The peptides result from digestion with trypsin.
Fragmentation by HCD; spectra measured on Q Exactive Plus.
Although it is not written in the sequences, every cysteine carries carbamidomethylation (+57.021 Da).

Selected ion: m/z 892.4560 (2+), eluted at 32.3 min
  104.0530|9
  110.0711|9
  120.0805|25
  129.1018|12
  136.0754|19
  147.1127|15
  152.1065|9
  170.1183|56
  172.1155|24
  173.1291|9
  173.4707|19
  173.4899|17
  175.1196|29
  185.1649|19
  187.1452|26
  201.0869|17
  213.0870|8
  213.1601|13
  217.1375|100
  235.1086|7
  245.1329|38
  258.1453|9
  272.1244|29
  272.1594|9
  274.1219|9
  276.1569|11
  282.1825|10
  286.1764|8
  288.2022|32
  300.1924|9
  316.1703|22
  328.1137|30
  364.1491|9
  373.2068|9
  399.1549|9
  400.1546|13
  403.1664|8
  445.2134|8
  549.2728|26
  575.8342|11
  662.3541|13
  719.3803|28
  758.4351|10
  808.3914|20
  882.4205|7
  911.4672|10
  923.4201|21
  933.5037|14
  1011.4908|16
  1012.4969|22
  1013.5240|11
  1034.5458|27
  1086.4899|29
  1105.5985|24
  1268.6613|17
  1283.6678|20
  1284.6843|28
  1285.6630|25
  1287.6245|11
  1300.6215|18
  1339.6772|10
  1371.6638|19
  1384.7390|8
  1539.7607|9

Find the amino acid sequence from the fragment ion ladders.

The precursor ion at m/z 892.4560 carries charge 2+, so its neutral mass is 1782.897 Da.

y series read C-terminus first; origin at water plus a proton (19.018):
y1 147.1127: +128.0949 = K
y2 276.1569: +129.0442 = E
y4 549.2728: +273.1159 = a mass that would fit C(+57.02) + L/I, or S + W
y5 662.3541: +113.0813 = L/I
y6 719.3803: +57.0262 = G
y ion 933.5037: +214.1234 = a mass that would fit L/I + T
y ion 1105.5985: +172.0948 = a mass that would fit A + T
y ion 1268.6613: +163.0628 = Y
y ion 1539.7607: +271.0994 = an unread stretch
From: last y ion; to: whole peptide (MH+); difference: 244.14 = a mass that would fit L/I + M

Start at 1.007 (a proton) and follow the b series from the N-terminus:
b2 245.1329: +244.1256 = a mass that would fit F + P, or L/I + M
b3 316.1703: +71.0374 = A
b4 445.2134: +129.0431 = E

From b 445.2134, y 1268.6613 and the neutral mass: 71.04 = A

Partial sequence: [244.1256 Da]AEAY[172.0948 Da][214.1234 Da]GL[273.1159 Da]EK. L is written for L/I.

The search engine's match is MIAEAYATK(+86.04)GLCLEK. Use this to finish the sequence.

MI weighs 244.125, for the gap of 244.1256.
AT weighs 172.085, for the gap of 172.0948.
K(+86.04) weighs 214.132, for the gap of 214.1234.
C(+57.02)L weighs 273.115, for the gap of 273.1159.
Whole peptide: calculated 1782.890 Da, measured 1782.897.

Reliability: 90%
Fragment annotation: y1 at 147.1127; y2 at 276.1569; y4 at 549.2728; y5 at 662.3541; y6 at 719.3803; y7 at 933.5037; y9 at 1105.5985; y10 at 1268.6613; y13 at 1539.7607; b2 at 245.1329; b3 at 316.1703; b4 at 445.2134; y1-H2O at 129.1018; y2-H2O at 258.1453; a2 at 217.1375; AEA internal at 272.1244; EAY internal at 364.1491; TK(+86.04)G internal at 373.2068; CLE internal at 403.1664; imm(M) at 104.0530; imm(Y) at 136.0754